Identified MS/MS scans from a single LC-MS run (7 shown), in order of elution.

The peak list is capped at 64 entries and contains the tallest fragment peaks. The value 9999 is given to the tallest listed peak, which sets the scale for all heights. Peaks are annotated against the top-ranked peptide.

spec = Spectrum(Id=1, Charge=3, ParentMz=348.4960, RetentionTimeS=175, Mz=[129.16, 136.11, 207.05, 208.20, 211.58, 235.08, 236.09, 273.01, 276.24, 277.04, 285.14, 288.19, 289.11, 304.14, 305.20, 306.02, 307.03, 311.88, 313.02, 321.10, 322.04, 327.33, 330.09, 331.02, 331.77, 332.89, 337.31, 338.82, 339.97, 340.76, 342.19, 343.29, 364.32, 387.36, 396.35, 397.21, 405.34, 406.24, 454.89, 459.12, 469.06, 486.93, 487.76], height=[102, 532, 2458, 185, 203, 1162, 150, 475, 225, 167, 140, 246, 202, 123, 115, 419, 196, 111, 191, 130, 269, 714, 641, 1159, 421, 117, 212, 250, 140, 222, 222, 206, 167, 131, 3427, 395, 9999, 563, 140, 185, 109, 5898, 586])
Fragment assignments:
| m/z | ion |
|---|---|
| 405.34 | y6++ |
| 486.93 | y7++ |
| 396.35 | y6-H2O++ |
| 207.05 | a2+ |
| 235.08 | b2+ |
| 136.11 | Y immonium |
| 276.24 | y4++ |
| 340.76 | y5++ |
Peptide: AYEEEM(ox)KK (probable)
Molecular formula: C44H70N10O17S; Calculated monoisotopic mass: 1042.4641 Da; Intensity explained: 71%

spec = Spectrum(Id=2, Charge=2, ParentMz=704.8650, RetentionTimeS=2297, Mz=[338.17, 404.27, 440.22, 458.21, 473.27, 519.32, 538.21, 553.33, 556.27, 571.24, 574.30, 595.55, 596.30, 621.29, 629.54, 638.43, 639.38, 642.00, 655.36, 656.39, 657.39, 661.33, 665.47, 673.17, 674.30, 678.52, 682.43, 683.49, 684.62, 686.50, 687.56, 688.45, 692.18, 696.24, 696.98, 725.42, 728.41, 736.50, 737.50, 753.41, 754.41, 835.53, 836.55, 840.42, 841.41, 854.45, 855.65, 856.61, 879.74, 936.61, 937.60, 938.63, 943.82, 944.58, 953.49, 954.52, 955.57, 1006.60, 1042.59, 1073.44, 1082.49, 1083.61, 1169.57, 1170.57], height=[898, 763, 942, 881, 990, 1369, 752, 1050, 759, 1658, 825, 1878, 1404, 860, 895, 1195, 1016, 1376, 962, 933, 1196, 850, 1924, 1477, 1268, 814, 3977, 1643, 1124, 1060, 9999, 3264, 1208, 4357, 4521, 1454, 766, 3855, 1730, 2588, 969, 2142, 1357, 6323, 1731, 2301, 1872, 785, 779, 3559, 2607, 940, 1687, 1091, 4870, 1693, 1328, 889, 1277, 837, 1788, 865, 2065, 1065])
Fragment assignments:
| m/z | ion |
|---|---|
| 696.24 | prec-H2O++ |
| 736.50 | y7+ |
| 936.61 | y9+ |
| 937.60 | y9+ isotope |
| 835.53 | y8+ |
| 665.47 | y6+ |
| 737.50 | y7+ isotope |
| 836.55 | y8+ isotope |
| 473.27 | b4+ |
| 655.36 | b6-H2O+ |
| 574.30 | b5+ |
| 556.27 | b5-H2O+ |
Peptide: MNNLTVAYQGGIK (probable)
Molecular formula: C61H101N17O19S; Calculated monoisotopic mass: 1407.7180 Da; Intensity explained: 22%

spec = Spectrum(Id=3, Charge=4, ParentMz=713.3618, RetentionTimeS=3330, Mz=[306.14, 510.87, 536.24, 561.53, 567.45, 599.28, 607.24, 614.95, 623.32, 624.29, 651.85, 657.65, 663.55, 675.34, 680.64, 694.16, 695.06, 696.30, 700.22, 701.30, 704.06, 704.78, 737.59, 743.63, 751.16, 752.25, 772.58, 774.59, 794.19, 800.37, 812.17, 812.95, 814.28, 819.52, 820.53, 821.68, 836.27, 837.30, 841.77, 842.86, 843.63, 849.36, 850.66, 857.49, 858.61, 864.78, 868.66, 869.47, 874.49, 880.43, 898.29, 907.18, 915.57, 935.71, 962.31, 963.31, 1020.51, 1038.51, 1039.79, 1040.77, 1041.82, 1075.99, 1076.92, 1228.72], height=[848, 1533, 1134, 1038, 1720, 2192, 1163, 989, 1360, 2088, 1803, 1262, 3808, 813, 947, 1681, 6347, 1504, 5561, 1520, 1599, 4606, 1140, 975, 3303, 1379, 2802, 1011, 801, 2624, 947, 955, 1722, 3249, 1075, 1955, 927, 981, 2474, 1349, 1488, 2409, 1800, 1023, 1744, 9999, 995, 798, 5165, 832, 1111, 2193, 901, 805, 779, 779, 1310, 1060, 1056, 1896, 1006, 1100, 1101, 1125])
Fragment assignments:
| m/z | ion |
|---|---|
| 751.16 | y6+ |
| 800.37 | b14++ or a7+ |
| 907.18 | b16++ |
| 850.66 | b15++ |
| 752.25 | y6+ isotope |
| 623.32 | y5+ |
| 1020.51 | y9-H2O+ |
| 536.24 | y4+ |
| 1076.92 | y19++ |
| 1038.51 | y9+ |
| 743.63 | b13++ |
| 915.57 | b8+ |
| 306.14 | y2+ |
| 880.43 | y7+ |
| 935.71 | b17++ |
| 963.31 | y8-H2O+ |
Peptide: LQEQLSESIKPTMITIGTEQSTEMR (confident)
Molecular formula: C119H204N32O44S2; Calculated monoisotopic mass: 2849.4151 Da; Intensity explained: 19%

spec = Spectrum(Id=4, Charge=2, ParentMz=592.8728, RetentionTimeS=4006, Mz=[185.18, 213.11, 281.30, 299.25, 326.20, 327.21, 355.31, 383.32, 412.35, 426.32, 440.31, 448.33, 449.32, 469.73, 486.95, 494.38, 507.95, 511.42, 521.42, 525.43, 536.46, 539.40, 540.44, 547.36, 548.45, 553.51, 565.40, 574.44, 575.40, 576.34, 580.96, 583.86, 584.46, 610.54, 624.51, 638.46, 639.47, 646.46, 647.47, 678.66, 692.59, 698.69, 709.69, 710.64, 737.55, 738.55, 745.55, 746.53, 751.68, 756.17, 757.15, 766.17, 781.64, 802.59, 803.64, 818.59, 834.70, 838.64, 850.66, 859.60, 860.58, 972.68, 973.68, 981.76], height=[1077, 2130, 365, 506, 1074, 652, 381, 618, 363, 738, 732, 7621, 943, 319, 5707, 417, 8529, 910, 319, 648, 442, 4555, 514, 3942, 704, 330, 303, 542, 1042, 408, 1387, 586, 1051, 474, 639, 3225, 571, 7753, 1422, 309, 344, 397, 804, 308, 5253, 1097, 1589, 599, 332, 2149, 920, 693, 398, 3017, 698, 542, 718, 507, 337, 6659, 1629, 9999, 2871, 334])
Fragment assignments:
| m/z | ion |
|---|---|
| 972.68 | y10+ |
| 646.46 | y6+ |
| 448.33 | y4+ |
| 859.60 | y9+ |
| 486.95 | y10++ |
| 737.55 | b8+ |
| 539.40 | b6+ |
| 547.36 | y5+ |
| 638.46 | b7+ |
| 802.59 | y8+ |
| 973.68 | y10+ isotope |
| 213.11 | b2+ |
| 860.58 | y9+ isotope |
| 745.55 | y7+ |
| 647.47 | y6+ isotope |
| 738.55 | b8+ isotope |
| 185.18 | a2+ |
| 326.20 | b3+ |
| 449.32 | y4+ isotope |
| 511.42 | a6+ |
| 440.31 | b5+ |
| 834.70 | b9+ |
| 548.45 | y5+ isotope |
| 803.64 | y8+ isotope |
| 383.32 | b4+ |
| 746.53 | y7+ isotope |
| 639.47 | b7+ isotope |
| 540.44 | b6+ isotope |
| 536.46 | y11++ |
| 355.31 | a4+ |
| 412.35 | a5+ |
| 981.76 | b10+ |
| 521.42 | b6-H2O+ |
Peptide: LVLGGVVVPFGK (confident)
Molecular formula: C58H97N13O13; Calculated monoisotopic mass: 1183.7329 Da; Intensity explained: 75%

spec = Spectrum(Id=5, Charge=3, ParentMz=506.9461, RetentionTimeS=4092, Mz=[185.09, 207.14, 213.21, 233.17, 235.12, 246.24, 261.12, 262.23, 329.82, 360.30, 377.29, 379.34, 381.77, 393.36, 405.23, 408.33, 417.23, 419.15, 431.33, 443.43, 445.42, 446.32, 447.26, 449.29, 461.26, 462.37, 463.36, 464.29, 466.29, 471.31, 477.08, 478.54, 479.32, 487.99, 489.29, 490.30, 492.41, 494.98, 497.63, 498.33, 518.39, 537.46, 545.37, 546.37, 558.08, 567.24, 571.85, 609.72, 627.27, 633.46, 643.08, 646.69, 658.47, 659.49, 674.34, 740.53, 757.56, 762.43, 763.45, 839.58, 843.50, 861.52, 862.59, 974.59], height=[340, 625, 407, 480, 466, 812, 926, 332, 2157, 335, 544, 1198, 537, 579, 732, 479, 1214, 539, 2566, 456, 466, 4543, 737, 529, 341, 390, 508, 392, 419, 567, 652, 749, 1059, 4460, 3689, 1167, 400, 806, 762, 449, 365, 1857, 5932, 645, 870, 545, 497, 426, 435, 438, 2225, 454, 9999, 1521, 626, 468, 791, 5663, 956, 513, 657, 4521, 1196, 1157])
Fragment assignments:
| m/z | ion |
|---|---|
| 658.47 | y6+ |
| 545.37 | y5+ |
| 762.43 | b7+ |
| 446.32 | y4+ |
| 861.52 | b8+ |
| 487.99 | b9++ |
| 431.33 | b8++ |
| 643.08 | y12++ |
| 329.82 | y6++ |
| 537.46 | b10++ |
| 659.49 | y6+ isotope |
| 379.34 | y7++ |
| 862.59 | b8+ isotope |
| 974.59 | b9+ |
| 763.45 | b7+ isotope |
| 261.12 | y2-NH3+ |
| 558.08 | y10++ |
| 757.56 | y7+ |
| 447.26 | y4+ isotope |
| 405.23 | b4+ |
| 843.50 | b8-H2O+ |
| 546.37 | y5+ isotope |
| 207.14 | a2+ |
| 377.29 | a4+ |
| 381.77 | b7++ |
| 740.53 | y7-NH3+ |
| 235.12 | b2+ |
| 633.46 | b6+ |
| 518.39 | b5+ |
Peptide: AYGLIDEVIVPAMK (confident)
Molecular formula: C70H115N15O20S; Calculated monoisotopic mass: 1517.8164 Da; Intensity explained: 72%

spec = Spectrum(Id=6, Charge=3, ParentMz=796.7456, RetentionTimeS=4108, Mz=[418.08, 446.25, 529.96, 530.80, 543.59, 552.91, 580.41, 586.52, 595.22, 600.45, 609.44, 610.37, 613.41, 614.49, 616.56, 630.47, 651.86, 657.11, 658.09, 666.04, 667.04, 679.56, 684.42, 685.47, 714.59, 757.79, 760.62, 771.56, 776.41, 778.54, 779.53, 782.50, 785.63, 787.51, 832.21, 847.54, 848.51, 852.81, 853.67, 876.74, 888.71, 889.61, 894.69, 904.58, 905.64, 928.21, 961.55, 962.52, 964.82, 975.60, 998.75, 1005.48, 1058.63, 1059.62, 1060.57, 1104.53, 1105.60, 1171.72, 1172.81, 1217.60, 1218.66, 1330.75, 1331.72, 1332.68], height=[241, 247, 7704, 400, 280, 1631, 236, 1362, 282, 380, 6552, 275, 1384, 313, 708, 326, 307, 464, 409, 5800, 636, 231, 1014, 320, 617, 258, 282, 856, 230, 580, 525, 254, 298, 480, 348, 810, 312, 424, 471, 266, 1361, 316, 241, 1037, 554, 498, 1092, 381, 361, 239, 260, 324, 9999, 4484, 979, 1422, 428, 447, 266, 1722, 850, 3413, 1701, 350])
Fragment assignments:
| m/z | ion |
|---|---|
| 1058.63 | y10+ |
| 529.96 | y10++ |
| 609.44 | b11++ |
| 666.04 | b12++ |
| 1059.62 | y10+ isotope |
| 1330.75 | b12+ |
| 1217.60 | b11+ |
| 1331.72 | b12+ isotope |
| 552.91 | b10++ |
| 1104.53 | b10+ |
| 613.41 | y5+ |
| 586.52 | y11++ |
| 888.71 | b17++ |
| 961.55 | y9+ |
| 904.58 | y8+ |
| 684.42 | y6+ |
| 771.56 | b15++ |
| 1218.66 | b11+ isotope |
| 847.54 | y7+ |
| 714.59 | b13++ |
| 905.64 | y8+ isotope |
| 1171.72 | y11+ |
| 1105.60 | b10+ isotope |
| 962.52 | y9+ isotope |
| 1005.48 | b9+ |
| 685.47 | y6+ isotope |
| 614.49 | y5+ isotope |
| 848.51 | y7+ isotope |
| 785.63 | y15++ |
| 1172.81 | y11+ isotope |
Peptide: EAAERDFDAVIIPGGYAPDILR (probable)
Molecular formula: C107H166N28O34; Calculated monoisotopic mass: 2387.2121 Da; Intensity explained: 82%

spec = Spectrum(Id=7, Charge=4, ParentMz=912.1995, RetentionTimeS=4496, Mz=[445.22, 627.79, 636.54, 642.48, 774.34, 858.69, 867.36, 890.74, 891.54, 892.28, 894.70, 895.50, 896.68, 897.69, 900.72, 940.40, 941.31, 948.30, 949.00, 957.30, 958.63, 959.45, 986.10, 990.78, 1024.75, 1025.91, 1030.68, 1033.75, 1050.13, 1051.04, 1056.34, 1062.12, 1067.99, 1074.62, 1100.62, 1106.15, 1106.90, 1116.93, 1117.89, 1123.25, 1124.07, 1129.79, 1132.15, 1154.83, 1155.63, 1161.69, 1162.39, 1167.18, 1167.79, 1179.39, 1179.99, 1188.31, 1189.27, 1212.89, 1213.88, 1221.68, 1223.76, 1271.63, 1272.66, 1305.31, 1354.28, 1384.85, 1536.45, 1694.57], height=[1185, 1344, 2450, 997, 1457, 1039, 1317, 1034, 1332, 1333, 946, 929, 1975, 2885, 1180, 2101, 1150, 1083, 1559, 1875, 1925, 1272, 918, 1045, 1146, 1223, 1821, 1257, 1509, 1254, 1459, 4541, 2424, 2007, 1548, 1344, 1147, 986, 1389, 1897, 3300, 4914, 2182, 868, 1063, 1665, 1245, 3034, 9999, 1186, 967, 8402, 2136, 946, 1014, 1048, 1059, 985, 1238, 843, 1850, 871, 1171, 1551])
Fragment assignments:
| m/z | ion |
|---|---|
| 1188.31 | y22++ |
| 636.54 | b12++ |
| 940.40 | b9+ |
| 1074.62 | y10+ |
| 957.30 | b19++ |
| 1050.13 | b21++ |
| 774.34 | y7+ |
| 891.54 | b18-H2O++ |
| 867.36 | y15++ |
| 445.22 | y4+ |
| 900.72 | b18++ |
| 941.31 | b9+ isotope |
| 1223.76 | y23++ |
| 1221.68 | y11+ |
| 642.48 | b6+ or y6-NH3+ |
| 1271.63 | b12+ |
| 1384.85 | y12+ |
| 1154.83 | y32+++ |
| 1305.31 | y24++ |
Peptide: AIVKDDPNSPYAPAAAFALGEYYFDNADTLNAIK (probable)
Molecular formula: C167H245N39O53; Calculated monoisotopic mass: 3644.7675 Da; Intensity explained: 28%

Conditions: Sample details: run type: fraction series; organism: Methanosaeta and Candidatus Velamenicoccus archaeovorus (enrichment culture); material: cells; medium: methanogenic medium with limonene as carbon source; fraction: gel slice 10. Digest: trypsin. Fragmentation: CID; instrument: LTQ Orbitrap Velos. Low-resolution MS/MS; allow 0.5 m/z on fragment masses.